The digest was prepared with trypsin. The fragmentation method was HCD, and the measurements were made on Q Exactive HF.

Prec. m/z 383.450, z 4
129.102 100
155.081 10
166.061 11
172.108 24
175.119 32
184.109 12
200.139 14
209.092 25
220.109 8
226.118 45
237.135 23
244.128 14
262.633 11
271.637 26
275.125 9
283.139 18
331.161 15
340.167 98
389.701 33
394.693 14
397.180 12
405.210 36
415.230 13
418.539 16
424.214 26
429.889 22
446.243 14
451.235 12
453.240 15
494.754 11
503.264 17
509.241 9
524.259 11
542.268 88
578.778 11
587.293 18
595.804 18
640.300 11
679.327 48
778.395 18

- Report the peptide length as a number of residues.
  Residue count: 13.

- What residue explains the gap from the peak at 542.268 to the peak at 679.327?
  The two peaks differ by 137.059; this matches histidine (H), residue mass 137.059.

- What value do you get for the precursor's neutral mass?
  1529.771 Da, found by subtracting 1.00728 from the m/z and multiplying the difference by 4.

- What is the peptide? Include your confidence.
  DKPGQNLVHHTER (confidence 98%)

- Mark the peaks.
  int(PG) 155.081
y_1 175.119
b_2-H2O 226.118
int(VH) 237.135
b_2 244.128
y_4-H2O^2 262.633
y_4^2 271.637
int(HH) 275.125
int(PGQ) 283.139
y_5-H2O^2 331.161
y_5^2 340.167
y_6^2 389.701
int(PGQN) 397.180
y_3 405.210
y_11^3 429.889
y_7^2 446.243
y_8-NH3^2 494.754
y_8^2 503.264
y_4-H2O 524.259
y_4 542.268
y_10-NH3^2 587.293
y_10^2 595.804
b_6 640.300
y_5 679.327
y_6 778.395

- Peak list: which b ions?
  b2 and b6.

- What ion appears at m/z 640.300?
  The ion observed at m/z 640.300 is b_6. It represents the first 6 residues (DKPGQN), charge 1+.